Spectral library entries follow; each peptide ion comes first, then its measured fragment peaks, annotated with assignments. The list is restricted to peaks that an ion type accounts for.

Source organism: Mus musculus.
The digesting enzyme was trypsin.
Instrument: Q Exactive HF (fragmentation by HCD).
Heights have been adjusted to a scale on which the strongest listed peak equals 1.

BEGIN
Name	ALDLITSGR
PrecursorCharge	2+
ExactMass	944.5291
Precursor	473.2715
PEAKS
> peak 157.134 I=1.000 [a2]
> peak 158.092 I=0.142 [y1-NH3]
> peak 175.119 I=0.442 [y1]
> peak 185.128 I=0.451 [b2]
> peak 300.155 I=0.739 [b3]
> peak 302.145 I=0.070 [y3-NH3]
> peak 319.172 I=0.111 [y3]
> peak 342.201 I=0.173 [internal-LDL]
> peak 385.247 I=0.107 [a4]
> peak 413.239 I=0.070 [b4]
> peak 420.220 I=0.610 [y4]
> peak 533.304 I=0.597 [y5]
> peak 646.392 I=0.331 [y6]
> peak 761.414 I=0.780 [y7]
END
Reliability: very strong